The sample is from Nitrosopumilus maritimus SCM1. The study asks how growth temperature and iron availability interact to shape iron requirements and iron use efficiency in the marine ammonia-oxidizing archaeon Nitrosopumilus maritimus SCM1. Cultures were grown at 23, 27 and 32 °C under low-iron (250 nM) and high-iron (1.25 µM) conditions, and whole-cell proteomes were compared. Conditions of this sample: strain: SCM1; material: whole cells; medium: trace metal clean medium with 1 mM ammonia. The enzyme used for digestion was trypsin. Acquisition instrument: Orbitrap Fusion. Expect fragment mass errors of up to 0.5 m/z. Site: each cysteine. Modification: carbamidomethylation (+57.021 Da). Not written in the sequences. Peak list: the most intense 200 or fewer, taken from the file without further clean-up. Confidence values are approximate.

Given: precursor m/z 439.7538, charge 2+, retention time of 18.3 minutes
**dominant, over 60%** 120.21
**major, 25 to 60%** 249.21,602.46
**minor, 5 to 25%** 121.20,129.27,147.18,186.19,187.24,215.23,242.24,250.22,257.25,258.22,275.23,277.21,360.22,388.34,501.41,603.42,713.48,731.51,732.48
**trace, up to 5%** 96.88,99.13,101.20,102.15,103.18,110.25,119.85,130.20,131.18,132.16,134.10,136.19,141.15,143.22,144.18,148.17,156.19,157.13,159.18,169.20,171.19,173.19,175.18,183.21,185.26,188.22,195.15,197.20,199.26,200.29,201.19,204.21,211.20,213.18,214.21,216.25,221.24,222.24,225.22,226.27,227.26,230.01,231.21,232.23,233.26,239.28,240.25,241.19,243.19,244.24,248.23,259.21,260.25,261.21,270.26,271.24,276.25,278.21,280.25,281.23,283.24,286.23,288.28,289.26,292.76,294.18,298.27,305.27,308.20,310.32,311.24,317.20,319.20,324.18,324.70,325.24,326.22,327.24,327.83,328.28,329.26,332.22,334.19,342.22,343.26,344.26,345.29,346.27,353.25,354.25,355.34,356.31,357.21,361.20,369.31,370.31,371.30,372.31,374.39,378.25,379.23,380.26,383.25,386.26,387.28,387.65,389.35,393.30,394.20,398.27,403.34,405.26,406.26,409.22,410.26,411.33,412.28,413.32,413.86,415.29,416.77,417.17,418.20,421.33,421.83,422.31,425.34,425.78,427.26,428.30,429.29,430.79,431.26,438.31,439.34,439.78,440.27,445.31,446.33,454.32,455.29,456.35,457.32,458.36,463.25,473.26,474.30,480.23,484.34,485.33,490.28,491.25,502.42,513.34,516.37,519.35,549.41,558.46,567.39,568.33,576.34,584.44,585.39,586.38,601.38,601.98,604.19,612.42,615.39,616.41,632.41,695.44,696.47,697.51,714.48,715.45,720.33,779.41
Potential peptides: {"FETILQK": "99%"}
Chemical formula: C41H67N9O12; Calculated monoisotopic mass: 877.4909 Da; Mass error: +2.4 ppm; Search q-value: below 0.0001; Protein: Ferritin Dps family protein (Nmar_0573, A9A256); Neutral mass: 877.493 Da
Annotated peaks: 129.27 -> y1-H2O; 147.18 -> y1; 249.21 -> a2; 257.25 -> y2-H2O; 258.22 -> y2-NH3; 275.23 -> y2; 277.21 -> b2; 360.22 -> b3-H2O; 361.20 -> b3-H2O isotope; 378.25 -> b3; 379.23 -> b3 isotope; 388.34 -> y3; 389.35 -> y3 isotope; 473.26 -> b4-H2O; 501.41 -> y4; 502.42 -> y4 isotope; 585.39 -> y5-NH3; 586.38 -> y5-NH3 isotope; 602.46 -> y5; 603.42 -> y5 isotope; 713.48 -> y6-H2O; 731.51 -> y6; 732.48 -> b6